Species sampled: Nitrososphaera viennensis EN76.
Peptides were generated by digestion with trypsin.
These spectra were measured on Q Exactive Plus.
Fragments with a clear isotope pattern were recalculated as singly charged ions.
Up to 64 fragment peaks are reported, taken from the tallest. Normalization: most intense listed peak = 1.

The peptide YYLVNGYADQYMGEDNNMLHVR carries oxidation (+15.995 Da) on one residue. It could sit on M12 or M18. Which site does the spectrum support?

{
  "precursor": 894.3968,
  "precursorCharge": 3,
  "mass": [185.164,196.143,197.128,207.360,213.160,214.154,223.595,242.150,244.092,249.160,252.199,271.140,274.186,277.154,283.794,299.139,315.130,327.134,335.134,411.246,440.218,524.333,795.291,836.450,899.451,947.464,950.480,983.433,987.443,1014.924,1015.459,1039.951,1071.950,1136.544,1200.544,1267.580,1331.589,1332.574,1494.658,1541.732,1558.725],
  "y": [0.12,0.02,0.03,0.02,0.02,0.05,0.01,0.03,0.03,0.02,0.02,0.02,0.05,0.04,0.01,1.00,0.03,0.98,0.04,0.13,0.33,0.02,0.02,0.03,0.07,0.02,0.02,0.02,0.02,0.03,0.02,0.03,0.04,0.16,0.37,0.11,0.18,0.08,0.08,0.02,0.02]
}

The modified site is M18, giving YYLVNGYADQYMGEDNNM[+15.9949]LHVR. Agreement with y7 at 899.451 and y10 at 1200.544 is found for M18 but not for M12.

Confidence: 99%
Identified fragments:
274.19 y2
411.25 y3
524.33 y4
899.45 y7
1200.54 y10
1331.59 y11
1494.66 y12
1014.92 y17 2+
1071.95 y18 2+
327.13 b2
440.22 b3
950.48 y8-CH4SO
1136.54 y10-CH4SO
1267.58 y11-CH4SO
1039.95 y18-CH4SO 2+
299.14 a2
185.16 LV-CO internal
213.16 LV internal
244.09 DQ internal
249.16 YL-CO internal
271.14 VNG internal
277.15 YL internal
315.13 ADQ internal
335.13 NGY internal